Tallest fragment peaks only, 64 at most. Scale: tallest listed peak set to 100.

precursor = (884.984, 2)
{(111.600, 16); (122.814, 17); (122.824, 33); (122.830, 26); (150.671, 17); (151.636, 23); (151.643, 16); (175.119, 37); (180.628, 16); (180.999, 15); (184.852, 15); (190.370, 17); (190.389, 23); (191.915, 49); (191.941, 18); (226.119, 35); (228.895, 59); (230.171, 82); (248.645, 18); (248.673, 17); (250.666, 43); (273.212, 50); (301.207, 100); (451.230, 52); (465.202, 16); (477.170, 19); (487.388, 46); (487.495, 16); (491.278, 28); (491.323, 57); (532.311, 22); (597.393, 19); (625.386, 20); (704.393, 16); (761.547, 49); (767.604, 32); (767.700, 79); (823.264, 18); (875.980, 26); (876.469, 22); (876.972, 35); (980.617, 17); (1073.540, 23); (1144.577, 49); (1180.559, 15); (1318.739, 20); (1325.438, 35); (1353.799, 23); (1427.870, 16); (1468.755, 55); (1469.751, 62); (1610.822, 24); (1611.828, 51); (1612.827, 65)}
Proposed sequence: [TMT6plex]-APQVAGIIHSDFER
Conf.: 90%
PTMs: a TMT 6/10/11-plex tag on the N-terminus; Molecular formula: C76[13C]4H126N21[15N]O23; Monoisotopic mass: 1767.9471 Da; Share of listed intensity explained: 37%; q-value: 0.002; Species: Lacticaseibacillus rhamnosus; Order not shown by the fragments: P2-V4, G6-D11, F12-E13
Assignments:
175.119  y1
230.171  cleaved tag
273.212  a1
301.207  b1
451.230  y3
597.393  a4
625.386  b4
875.980  precursor-H2O++
876.469  precursor-NH3++
876.972  precursor-NH3++ iso1
1073.540  y9
1144.577  y10
1318.739  b11
1468.755  y13
1469.751  y13 iso1

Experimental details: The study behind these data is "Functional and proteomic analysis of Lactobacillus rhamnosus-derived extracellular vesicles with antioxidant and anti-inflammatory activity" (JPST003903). The sample analysed here came from Lacticaseibacillus rhamnosus. The sample: strain: BS-Pro-8 (KCTC 15876BP); material: bacterial vesicles (extracellular vesicles and cell-derived vesicles, pooled); method: TMT 6-plex, nano-LC C18, Orbitrap Exploris 480; tmt channels: extracellular vesicles and cell-derived vesicles. Protease: trypsin. Precursors were fragmented using HCD.